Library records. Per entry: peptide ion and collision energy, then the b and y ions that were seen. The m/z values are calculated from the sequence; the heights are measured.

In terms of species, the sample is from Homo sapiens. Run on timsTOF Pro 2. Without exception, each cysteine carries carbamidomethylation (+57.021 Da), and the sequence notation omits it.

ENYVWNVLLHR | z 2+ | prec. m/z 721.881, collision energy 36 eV
244.093 27 b2
312.178 45 y2
407.156 93 b3
425.262 72 y3
538.346 67 y4
637.414 27 y5
692.304 29 b5
751.457 57 y6
806.347 27 b6
937.537 100 y7
1036.605 35 y8
1199.668 28 y9

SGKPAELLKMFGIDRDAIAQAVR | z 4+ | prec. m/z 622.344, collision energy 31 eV
473.283 22 y4
570.288 100 b6
614.344 41 y11++
657.404 40 y6
683.372 67 b7
716.389 57 y13++
781.909 97 y14++
796.456 21 b8
845.956 93 y15++
902.499 76 y16++
959.041 17 y17++
999.569 45 y9

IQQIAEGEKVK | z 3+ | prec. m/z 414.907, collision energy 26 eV
242.150 21 b2
246.181 51 y2
345.195 74 y6++
370.208 21 b3
374.276 23 y3
380.714 57 y7++
437.256 23 y8++
503.319 98 y4
554.330 79 b5
560.340 100 y5
689.383 53 y6
740.394 21 b7
760.420 34 y7
873.504 70 y8

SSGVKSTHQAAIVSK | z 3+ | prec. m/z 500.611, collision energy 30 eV
232.093 15 b3
234.145 50 y2
331.161 33 b4
333.213 74 y3
392.701 33 b8++
427.248 43 y8++
446.297 27 y4
456.730 80 b9++
477.772 70 y9++
492.249 83 b10++
517.334 49 y5
521.288 35 y10++
527.767 100 b11++
546.288 63 b6
584.309 74 b12++
585.336 62 y11++
588.372 61 y6
634.870 67 y12++
647.336 12 b7
716.430 63 y7
784.395 24 b8
912.453 45 b9
1167.612 12 b12
1169.664 14 y11

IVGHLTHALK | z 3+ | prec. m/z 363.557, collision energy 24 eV
331.234 41 y3
410.245 100 y7++
438.756 76 y8++
468.293 9 y4
520.324 9 b5
569.341 49 y5
682.425 50 y6
876.505 9 y8

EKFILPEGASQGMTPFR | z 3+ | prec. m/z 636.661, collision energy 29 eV
405.213 10 b3
419.240 55 y3
462.224 23 y8++
518.297 9 b4
520.288 9 y4
536.787 34 b10++
590.774 49 y11++
631.381 31 b5
639.301 78 y12++
651.328 35 y5
695.843 9 y13++
708.350 100 y6
728.434 21 b6
836.408 10 y7
914.498 9 b8
923.440 11 y8
985.535 28 b9
1051.499 15 y10
1072.567 29 b10
1180.542 25 y11
1200.626 11 b11

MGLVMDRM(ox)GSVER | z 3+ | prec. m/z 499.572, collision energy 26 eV
403.230 15 y3
425.714 100 y7++
483.227 20 y8++
547.283 18 y5
548.747 8 y9++
598.282 34 y10++
683.334 46 y12++
1193.548 18 b11